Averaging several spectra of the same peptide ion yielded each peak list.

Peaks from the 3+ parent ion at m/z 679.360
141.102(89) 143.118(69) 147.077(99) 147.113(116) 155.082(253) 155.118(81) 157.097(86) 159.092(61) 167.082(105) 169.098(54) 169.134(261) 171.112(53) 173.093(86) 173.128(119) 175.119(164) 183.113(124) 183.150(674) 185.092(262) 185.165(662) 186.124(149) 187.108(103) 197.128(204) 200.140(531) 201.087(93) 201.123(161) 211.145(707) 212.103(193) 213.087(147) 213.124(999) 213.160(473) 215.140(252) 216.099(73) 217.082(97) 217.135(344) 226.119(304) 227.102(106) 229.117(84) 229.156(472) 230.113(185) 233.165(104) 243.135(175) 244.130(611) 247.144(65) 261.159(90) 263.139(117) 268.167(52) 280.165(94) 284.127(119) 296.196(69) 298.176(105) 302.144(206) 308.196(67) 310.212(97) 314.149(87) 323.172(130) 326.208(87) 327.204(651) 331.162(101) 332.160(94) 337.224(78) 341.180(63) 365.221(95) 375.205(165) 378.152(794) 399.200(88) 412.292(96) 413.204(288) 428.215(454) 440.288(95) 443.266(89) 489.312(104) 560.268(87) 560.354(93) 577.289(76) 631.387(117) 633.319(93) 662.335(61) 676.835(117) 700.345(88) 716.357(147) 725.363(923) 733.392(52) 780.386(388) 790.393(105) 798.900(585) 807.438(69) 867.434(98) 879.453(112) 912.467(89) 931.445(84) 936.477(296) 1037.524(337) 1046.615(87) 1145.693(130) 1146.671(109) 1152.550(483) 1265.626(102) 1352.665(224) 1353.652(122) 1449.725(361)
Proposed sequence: VLNIFPSIDTGVC[Methylthio]AASVRK (confidence 99%)
Modifications: methylthio (MMTS) blocking on C13; Formula: C89H150N24O26S2; Monoisotopic mass: 2035.0595 Da; Intensity explained: 40%; Cleavages seen: 15 of 18; Species: Escherichia coli
Fragment matches:
147.113 → y1
489.312 → y4
560.354 → y5
631.387 → y6
780.386 → y7
879.453 → y8
936.477 → y9
1037.524 → y10
1152.550 → y11
1265.626 → y12
633.319 → y12^2
1352.665 → y13
676.835 → y13^2
1449.725 → y14
725.363 → y14^2
798.900 → y15^2
912.467 → y17^2
213.160 → b2
327.204 → b3
440.288 → b4
716.357 → y14-H2O^2
790.393 → y15-NH3^2
185.165 → a2
412.292 → a4
212.103 → internal AAS-H2O
230.113 → internal AAS
280.165 → internal PSI-H2O
298.176 → internal PSI
314.149 → internal FPS-H2O
332.160 → internal FPS
375.205 → internal NIF
413.204 → internal PSID
1353.652 → y13 iso1

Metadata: Sample origin: Escherichia coli. Ions fragmented via HCD.